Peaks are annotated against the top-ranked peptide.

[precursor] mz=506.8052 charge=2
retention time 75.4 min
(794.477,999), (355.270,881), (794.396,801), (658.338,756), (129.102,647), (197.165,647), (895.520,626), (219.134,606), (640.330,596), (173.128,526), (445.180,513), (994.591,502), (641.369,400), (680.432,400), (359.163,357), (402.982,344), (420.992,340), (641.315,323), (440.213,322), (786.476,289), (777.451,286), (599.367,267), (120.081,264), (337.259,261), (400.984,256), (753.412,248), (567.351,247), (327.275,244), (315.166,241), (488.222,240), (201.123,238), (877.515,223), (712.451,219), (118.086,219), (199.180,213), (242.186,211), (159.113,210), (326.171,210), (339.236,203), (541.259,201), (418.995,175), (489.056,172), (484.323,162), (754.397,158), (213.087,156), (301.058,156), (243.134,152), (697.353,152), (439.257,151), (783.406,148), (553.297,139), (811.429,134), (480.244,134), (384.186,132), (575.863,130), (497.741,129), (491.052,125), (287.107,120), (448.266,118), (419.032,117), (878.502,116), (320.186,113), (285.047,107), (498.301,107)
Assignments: 118.086 y1 +V | 219.134 y2 +T | 658.338 y6 | 242.186 b2 +KI | 355.270 b3 +L | 567.351 b5 +PD | 680.432 b6 +L | 794.477 b7 +N | 895.520 b8 +T | 448.266 b8++ | 201.123 y2-H2O | 315.166 y3-H2O | 640.330 y6-H2O | 641.315 y6-NH3 | 753.412 y7-H2O | 754.397 y7-NH3 | 337.259 b3-H2O | 777.451 b7-NH3 | 877.515 b8-H2O | 878.502 b8-NH3 | 439.257 b8-H2O++ | 327.275 a3 | 213.087 int(PD) | 326.171 int(LPD) | 440.213 int(PDLN) | 541.259 int(PDLNT)
Shortlist:
  KILPDLNTV [0.99]
Modified residues: none
Theoretical neutral mass: 1011.5964 Da
Mass error: -0.6 ppm
Explained intensity: 48%
Protein: Nucleolar pre-ribosomal-associated protein 1 (URB1, O60287)
Protein positions: 503-511
Protein's organism: Homo sapiens
Order not shown by the fragments: K1-I2, P4-D5

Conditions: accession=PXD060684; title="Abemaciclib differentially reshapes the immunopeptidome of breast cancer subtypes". Organism(s): Homo sapiens. Recorded for this sample: strain: CAMA-1; material: cell line; health: breast adenocarcinoma (HR+); treatment: abemaciclib. The analysis was done without digesting the sample with a protease. Acquisition instrument: LTQ FT.